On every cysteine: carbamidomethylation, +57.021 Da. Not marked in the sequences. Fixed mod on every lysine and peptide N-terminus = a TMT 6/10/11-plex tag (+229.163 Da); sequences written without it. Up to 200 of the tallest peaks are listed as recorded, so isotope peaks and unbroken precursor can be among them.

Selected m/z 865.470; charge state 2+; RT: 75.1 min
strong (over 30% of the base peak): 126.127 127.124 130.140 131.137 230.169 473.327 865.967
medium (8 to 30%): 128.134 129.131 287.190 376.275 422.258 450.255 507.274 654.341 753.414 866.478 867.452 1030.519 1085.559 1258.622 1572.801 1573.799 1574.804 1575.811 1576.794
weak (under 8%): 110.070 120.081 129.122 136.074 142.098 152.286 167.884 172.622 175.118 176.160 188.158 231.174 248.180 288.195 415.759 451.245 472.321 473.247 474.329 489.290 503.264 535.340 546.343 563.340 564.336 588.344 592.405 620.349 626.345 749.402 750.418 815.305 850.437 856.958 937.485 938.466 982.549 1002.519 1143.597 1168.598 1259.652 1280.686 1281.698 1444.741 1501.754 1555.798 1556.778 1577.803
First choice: GYLGETSFISIGTR (high, 99%)
Calculated monoisotopic mass: 1728.9249 Da
Share of listed intensity explained: 42%
Assigned peaks: 175.118 = y1, 1280.686 = y12, 287.190 = b1, 450.255 = b2, 563.340 = b3, 620.349 = b4, 749.402 = b5, 850.437 = b6, 937.485 = b7, 1555.798 = b13, 422.258 = a2, 535.340 = a3, 856.958 = parent-NH3++, 120.081 = imm. F, 136.074 = imm. Y, 230.169 = intact tag, 126.127 = reporter, 127.124 = reporter, 128.134 = reporter, 129.131 = reporter, 130.140 = reporter, 131.137 = reporter, 231.174 = intact tag M+1, 288.195 = b1 M+1

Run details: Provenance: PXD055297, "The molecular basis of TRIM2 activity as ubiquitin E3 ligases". Organisms in this study: Homo sapiens and Mus musculus. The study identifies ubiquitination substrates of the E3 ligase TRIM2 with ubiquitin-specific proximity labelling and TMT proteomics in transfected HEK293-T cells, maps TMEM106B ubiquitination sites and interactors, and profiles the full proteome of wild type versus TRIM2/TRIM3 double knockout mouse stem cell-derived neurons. Digested with trypsin. Fragmentation mode: HCD.